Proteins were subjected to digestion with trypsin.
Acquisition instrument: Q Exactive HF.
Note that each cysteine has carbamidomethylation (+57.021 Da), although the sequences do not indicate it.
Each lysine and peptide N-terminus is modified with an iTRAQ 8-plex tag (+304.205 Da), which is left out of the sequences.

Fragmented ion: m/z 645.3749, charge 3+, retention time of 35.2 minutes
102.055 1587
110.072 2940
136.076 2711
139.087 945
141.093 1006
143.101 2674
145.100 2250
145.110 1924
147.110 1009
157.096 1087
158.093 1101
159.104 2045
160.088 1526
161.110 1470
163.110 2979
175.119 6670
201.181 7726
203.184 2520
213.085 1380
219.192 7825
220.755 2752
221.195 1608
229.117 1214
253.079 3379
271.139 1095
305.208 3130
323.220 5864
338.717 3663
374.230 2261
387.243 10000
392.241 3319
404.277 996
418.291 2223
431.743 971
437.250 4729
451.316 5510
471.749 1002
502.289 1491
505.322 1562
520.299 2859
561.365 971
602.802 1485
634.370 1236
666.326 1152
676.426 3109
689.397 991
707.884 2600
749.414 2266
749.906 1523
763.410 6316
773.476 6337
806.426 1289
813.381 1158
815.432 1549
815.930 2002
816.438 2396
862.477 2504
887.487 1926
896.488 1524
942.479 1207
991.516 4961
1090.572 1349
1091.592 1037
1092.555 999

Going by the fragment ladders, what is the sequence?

Precursor (3+) at m/z 645.3749: neutral mass 1933.103 Da.

The y ladder begins at 19.018 (water plus a proton) and is read from the C-terminus:
y1 451.316: +432.298 = K(+304.21)
y3 676.426: +225.110 = a gap that fits P + Q (order open)
y4 773.476: +97.050 = P
Intact peptide (MH+) less the final y ion: 1160.63 = unidentified residues

b series, N-terminal end first, starting from the mass of a proton (1.007):
b1 392.241: +391.234 = S with the terminal +304.21
b2 505.322: +113.081 = L/I
b3 634.370: +129.048 = E
b4 763.410: +129.040 = E
b5 862.477: +99.067 = V
b6 991.516: +129.039 = E

Across the two ladders, b 991.516 to the complement of y 773.476: 170.13 = a gap that fits A + V, or G + L/I (order open)

Sequence with mass gaps: SLEEVE[gap 170.13]P[gap 225.110]K. L stands for leucine or isoleucine, which have the same mass.

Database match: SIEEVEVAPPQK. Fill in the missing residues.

Gap 170.13 -> VA (170.106)
Gap 225.110 -> PQ (225.111)
Calculated mass 1933.098 Da; observed 1933.103 Da.

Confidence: confident
Matched peaks: y(4)(2+) at 387.243, y(4) at 773.476, b(4) at 763.410, y(1) at 451.316, b(6) at 991.516, y(3)(2+) at 338.717, b(1) at 392.241, y(3) at 676.426, b(5) at 862.477, immonium E at 102.055, b(2) at 505.322, b(3) at 634.370, y(2)-H2O at 561.365